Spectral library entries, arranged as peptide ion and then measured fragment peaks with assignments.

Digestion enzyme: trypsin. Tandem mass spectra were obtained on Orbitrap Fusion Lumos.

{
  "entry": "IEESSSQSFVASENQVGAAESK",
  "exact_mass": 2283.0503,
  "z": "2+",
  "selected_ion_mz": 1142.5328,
  "mass_to_charge": [562.282, 1190.561, 1119.524, 661.351, 243.133, 234.145, 1289.631, 434.224, 903.453, 215.139, 505.261, 345.178, 1032.494, 216.097, 1173.542, 259.092, 372.173, 363.189, 328.113, 612.259, 629.285, 1523.757, 789.408, 390.159, 459.203, 615.263, 510.221, 740.324, 1437.678, 129.102, 1436.702, 346.125, 1524.706, 355.123, 772.385, 243.107, 241.081, 1102.501, 286.103, 711.331, 519.212, 528.228, 484.169, 441.193, 217.081, 303.129, 445.206, 334.175, 570.230, 863.380, 354.141, 397.137, 199.070, 722.308, 886.422, 216.135, 147.112, 501.206, 415.147, 198.087, 399.188, 686.310, 200.102, 544.272, 530.225, 339.164, 201.087, 310.102, 285.118, 597.251, 588.242, 414.183, 268.093, 717.284, 828.360, 633.276, 606.241, 758.346, 579.239, 757.343, 432.185, 887.398, 466.157, 650.296, 830.355, 175.071, 669.288, 558.250, 101.070, 157.060, 1272.591, 812.349, 834.354, 235.107, 777.340, 502.185, 1015.470, 761.331, 201.123, 1076.477],
  "relInt": [100, 71, 52, 38, 33, 33, 32, 31, 25, 18, 17, 17, 13, 12, 12, 12, 12, 12, 11, 10, 10, 9, 9, 9, 8, 8, 7, 7, 7, 7, 7, 7, 7, 7, 7, 7, 7, 6, 6, 6, 6, 6, 6, 5, 5, 5, 5, 5, 5, 5, 5, 5, 5, 5, 5, 5, 5, 5, 5, 5, 5, 5, 5, 5, 4, 4, 4, 4, 4, 4, 4, 4, 4, 4, 4, 4, 4, 4, 4, 4, 3, 3, 3, 3, 3, 3, 3, 3, 3, 3, 3, 3, 3, 3, 3, 3, 3, 3, 3, 3],
  "ann": ["y6", "y12", "y11", "y7", "b2", "y2", "y13", "y4", "y9", "a2", "y5", "y3-H2O", "y10", "SQ internal", "y12-NH3", "EE internal", "b3", "y3", "EES-H2O internal", "", "", "", "y8", "SSSQ internal", "b4", "b6-H2O", "", "", "", "y1-H2O", "y14", "EES internal", "", "", "y8-NH3", "NQ internal", "EE-H2O internal", "y11-NH3", "", "", "", "b5-H2O", "", "b4-H2O", "ES internal", "SSQ internal", "", "SFV internal", "", "", "", "", "ES-H2O internal", "", "y9-NH3", "y2-H2O", "y1", "", "", "SQ-H2O internal", "", "", "GAA internal", "y6-H2O", "", "", "AE internal", "", "SSQ-H2O internal", "", "", "", "", "", "", "b6", "", "", "", "", "", "", "", "", "b8-H2O", "SS internal", "", "", "Imm-Q", "SS-H2O internal", "", "", "", "SF internal", "", "", "y10-NH3", "b7", "", ""]
}
Confidence: very strong

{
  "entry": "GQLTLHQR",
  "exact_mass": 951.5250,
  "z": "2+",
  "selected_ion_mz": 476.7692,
  "mass_to_charge": [223.107, 251.102, 703.397, 604.328, 402.234, 654.366, 767.452, 186.087, 136.075, 440.240, 420.244, 397.173, 503.281, 129.102, 553.318, 569.296, 169.060, 685.385, 178.085, 110.071, 654.360, 147.113, 175.119, 442.232, 185.091, 659.371, 350.170, 235.144, 755.383, 248.160, 171.148, 384.223, 203.100, 586.317, 193.610, 892.730, 201.124, 439.745, 303.177, 186.071, 429.442, 415.139, 152.033, 183.361, 319.199, 112.708, 431.174, 129.065, 222.294, 112.933, 102.582, 106.332, 109.907, 104.504, 111.822],
  "relInt": [100, 28, 26, 23, 17, 16, 16, 15, 11, 11, 9, 8, 8, 7, 7, 7, 7, 7, 7, 5, 5, 4, 4, 4, 4, 4, 4, 4, 4, 4, 3, 3, 3, 3, 3, 3, 3, 3, 2, 2, 2, 2, 2, 2, 2, 2, 2, 2, 2, 1, 1, 1, 1, 1, 1],
  "ann": ["", "", "", "", "", "y5", "y6", "b2", "", "y3", "", "", "", "", "y4", "", "b2-NH3", "", "", "Imm-H", "", "", "y1", "", "", "", "", "", "", "", "", "y6^2+", "", "", "", "", "", "y7-NH3^2+", "y2", "", "", "", "", "", "", "", "", "", "", "", "", "", "", "", ""]
}
Confidence: very strong

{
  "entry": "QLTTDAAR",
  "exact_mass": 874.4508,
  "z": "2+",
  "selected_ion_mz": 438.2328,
  "mass_to_charge": [634.314, 317.192, 533.267, 432.219, 196.144, 175.119, 857.445, 197.128, 605.241, 214.155, 401.286, 530.329, 839.433, 224.138, 187.144, 288.202, 747.396, 661.324, 110.071, 299.651, 512.316, 631.373, 590.289, 185.091, 376.171, 688.274, 326.169, 822.406, 246.155, 274.186, 225.122, 572.277, 158.092, 239.114, 129.065, 102.055, 541.259, 101.071, 242.151, 203.102, 229.130, 271.177, 169.133, 367.137, 129.102, 615.310, 141.066, 381.210, 466.717, 275.124, 391.197, 280.162, 325.186, 415.192, 157.097, 598.289, 616.300, 215.139, 331.198, 136.076, 389.168, 633.319, 294.121, 358.162, 130.086, 617.290, 661.267, 515.255, 533.261, 245.611, 860.440, 353.649, 409.211, 195.088, 199.181, 213.087, 746.401, 152.107, 466.252, 504.198, 442.197, 131.118, 116.071, 187.108, 178.191, 499.256, 147.112, 516.244, 489.242, 167.080, 112.087, 217.081, 543.251, 414.206, 184.109, 231.614, 243.134, 115.087, 744.343, 143.117],
  "relInt": [100, 47, 46, 45, 42, 34, 32, 29, 26, 23, 23, 21, 16, 14, 14, 13, 11, 9, 9, 9, 9, 8, 8, 7, 7, 7, 6, 6, 6, 6, 6, 6, 6, 6, 6, 5, 5, 5, 5, 5, 5, 4, 4, 4, 4, 4, 4, 3, 3, 3, 3, 3, 3, 3, 3, 3, 3, 3, 3, 3, 3, 3, 3, 3, 3, 3, 3, 3, 3, 3, 3, 3, 2, 2, 2, 2, 2, 2, 2, 2, 2, 2, 2, 2, 2, 2, 2, 2, 2, 2, 1, 1, 1, 1, 1, 1, 1, 1, 1, 1],
  "ann": ["y6", "y3", "y5", "y4", "", "y1", "", "LT-H2O internal", "", "a2", "", "", "", "b2-H2O", "LT-CO internal", "", "y7", "", "", "", "", "", "", "TT-H2O internal", "", "", "b3-NH3", "", "y2", "", "b2-NH3", "", "y1-NH3", "", "", "", "b5-H2O", "a1", "b2", "TT internal", "y2-NH3", "", "", "", "", "", "", "", "", "", "", "", "b3-H2O", "y4-NH3", "", "", "y6-H2O", "LT internal", "", "", "TTDA internal", "", "", "", "", "y6-NH3", "", "y5-H2O", "", "", "", "", "", "", "", "", "", "", "", "", "", "", "", "", "", "", "", "y5-NH3", "", "", "Imm-R-NH3", "TD internal", "", "y4-H2O", "", "", "", "", "", ""]
}
Confidence: very strong

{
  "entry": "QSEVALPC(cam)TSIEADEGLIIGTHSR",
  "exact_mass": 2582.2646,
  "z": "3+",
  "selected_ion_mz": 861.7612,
  "mass_to_charge": [1955.944, 557.278, 670.365, 1268.654, 953.553, 1197.618, 1398.703, 783.445, 610.318, 1082.592, 427.181, 1397.688, 258.089, 498.219, 1937.933, 497.233, 345.140, 805.383, 399.191, 936.467, 1597.815, 328.112, 359.137, 316.150, 216.098, 2069.037, 428.154, 446.171, 896.530, 559.254, 541.246, 935.495, 688.297, 230.095, 327.130, 1510.789, 531.259, 874.360, 822.411, 1379.687, 426.197, 500.264, 628.332, 198.087, 515.245, 1279.646, 175.119, 905.449, 1286.593, 268.128, 709.325, 102.055, 199.071, 1208.611, 101.071, 310.103, 1270.667, 229.118, 387.188, 1698.842, 262.152, 341.127, 409.173, 171.076, 904.445, 300.156, 1173.524, 444.203, 1511.769, 1064.593, 173.128, 171.112, 136.076, 937.484, 1381.661, 217.081, 529.260, 401.217, 201.123, 577.271, 1052.517, 540.252, 638.281, 1048.565, 486.220, 1523.690, 1037.474, 120.080, 513.248, 110.071, 653.331, 1166.522, 188.102, 143.117, 262.087, 410.147, 450.235, 183.114, 249.161, 115.086],
  "relInt": [100, 77, 69, 67, 66, 51, 51, 50, 48, 46, 46, 43, 36, 32, 30, 27, 24, 23, 23, 22, 22, 21, 21, 19, 18, 18, 17, 17, 15, 15, 14, 14, 14, 14, 13, 13, 13, 13, 13, 13, 13, 12, 12, 12, 11, 11, 11, 11, 11, 11, 11, 10, 10, 10, 9, 9, 9, 9, 9, 9, 9, 8, 8, 8, 8, 8, 8, 8, 7, 7, 7, 7, 6, 6, 6, 6, 6, 6, 6, 6, 6, 6, 6, 6, 5, 5, 5, 5, 5, 5, 5, 5, 5, 5, 5, 5, 5, 5, 5, 4],
  "ann": ["y18", "y5", "y6", "y12", "y9", "y11", "y13 iso1", "y7", "b6-H2O", "y10", "b4-NH3", "y13", "PC(cam) internal", "b5-NH3", "y18-H2O", "b5-H2O", "b3", "", "", "", "y15", "b3-NH3", "PC(cam)T internal", "SEV internal", "b2", "y19", "", "PC(cam)TS internal", "y8", "PC(cam)TSI internal", "", "", "PC(cam)TSIE internal", "PC(cam)-CO internal", "b3-H2O", "y14", "", "", "", "y13-H2O", "b4-H2O", "y4", "b6", "b2-H2O", "b5", "", "y1", "", "", "", "", "Imm-E", "b2-NH3", "", "a1", "", "", "EV internal", "SEVA internal", "y16", "y2", "PC(cam)T-H2O internal", "", "", "", "EVA internal", "", "b4", "", "y10-H2O", "SI-CO internal", "VA internal", "", "", "", "SE internal", "", "", "SI internal", "", "", "y5-NH3", "", "", "", "", "", "", "", "Imm-H", "y6-NH3", "", "a2", "VA-CO internal", "C(cam)T internal", "", "", "SI-H2O internal", "", ""]
}
Confidence: very strong

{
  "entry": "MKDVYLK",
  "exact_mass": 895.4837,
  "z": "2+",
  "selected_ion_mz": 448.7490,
  "mass_to_charge": [120.081, 750.398, 129.102, 592.329, 406.229, 732.387, 693.376, 136.075, 205.097, 147.113, 305.181, 177.102, 505.296, 688.344, 637.357, 393.201, 130.086, 765.451, 218.150, 104.053, 378.166, 260.195, 171.076, 423.259, 375.166, 244.166, 270.145, 159.091, 260.138, 440.226, 410.203, 487.294, 344.676, 215.102, 132.080, 428.215, 192.101, 161.092, 619.341, 183.148, 228.098, 159.076, 633.331, 586.284, 338.187, 673.377, 237.123, 189.086, 568.273, 306.145, 247.108, 187.107, 242.113, 383.228, 288.158, 616.311, 327.164, 522.327, 714.375, 329.184, 140.070, 371.196, 110.071, 341.183, 542.249, 333.146, 574.318, 446.228, 388.217, 170.060, 675.369, 200.103, 201.123, 671.333, 744.407, 550.264, 159.113, 497.230, 515.243, 272.171, 249.158, 175.118, 735.368, 591.287, 211.143, 200.139, 103.054, 101.071],
  "relInt": [100, 37, 29, 23, 22, 21, 21, 18, 15, 14, 13, 13, 13, 11, 11, 8, 8, 7, 6, 6, 6, 6, 5, 4, 4, 3, 3, 3, 3, 3, 3, 3, 3, 3, 3, 3, 3, 2, 2, 2, 2, 2, 2, 2, 2, 2, 2, 2, 2, 2, 2, 2, 2, 2, 2, 2, 2, 2, 2, 2, 2, 2, 2, 2, 2, 2, 1, 1, 1, 1, 1, 1, 1, 1, 1, 1, 1, 1, 1, 1, 1, 1, 1, 1, 1, 1, 1, 1],
  "ann": ["", "b6", "y1-H2O", "", "y3-NH3", "b6-H2O", "", "Imm-Y", "", "y1", "", "", "y4-NH3", "", "y5", "", "y1-NH3", "y6", "", "Imm-M", "DVY internal", "y2", "", "y3", "b3", "", "", "", "b2", "", "", "", "", "", "", "", "", "", "y5-H2O", "", "", "", "", "", "", "", "", "", "", "", "", "", "", "y6^2+", "", "", "", "y4", "", "", "", "", "", "", "", "", "", "", "", "", "", "", "", "", "", "", "", "", "", "", "", "", "", "", "", "", "", ""]
}
Confidence: very strong